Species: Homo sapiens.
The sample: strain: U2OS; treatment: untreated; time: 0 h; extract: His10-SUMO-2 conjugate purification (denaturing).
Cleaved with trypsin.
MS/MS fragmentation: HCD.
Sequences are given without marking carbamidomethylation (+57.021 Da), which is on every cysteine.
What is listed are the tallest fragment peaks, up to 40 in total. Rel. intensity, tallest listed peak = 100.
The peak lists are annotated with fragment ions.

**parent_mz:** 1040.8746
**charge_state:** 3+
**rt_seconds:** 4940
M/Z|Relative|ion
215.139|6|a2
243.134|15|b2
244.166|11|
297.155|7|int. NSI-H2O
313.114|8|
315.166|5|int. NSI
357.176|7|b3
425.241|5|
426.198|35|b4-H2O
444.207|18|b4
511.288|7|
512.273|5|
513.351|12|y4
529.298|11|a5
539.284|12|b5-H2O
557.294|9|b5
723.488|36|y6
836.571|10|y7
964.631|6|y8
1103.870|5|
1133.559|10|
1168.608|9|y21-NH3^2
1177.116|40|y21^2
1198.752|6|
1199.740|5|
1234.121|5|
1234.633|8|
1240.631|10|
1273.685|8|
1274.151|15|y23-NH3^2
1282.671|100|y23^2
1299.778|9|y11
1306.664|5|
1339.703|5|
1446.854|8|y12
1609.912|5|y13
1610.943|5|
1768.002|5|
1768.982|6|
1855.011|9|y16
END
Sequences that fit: {"IENSIPNPNGTESGTYFTSFQLPLPRIK": "almost certain"}
Molecular formula: C141H218N36O44
Calculated monoisotopic mass: 3119.5928 Da
Explained intensity: 76%
Protein match: Zinc finger protein Rlf (RLF, Q13129)
Position in protein: 1697-1724
Order not fixed by the main ion series: I1-E2, P6-N7, P8-E12, S13-T15, T18-F20, P23-L24, P25-K28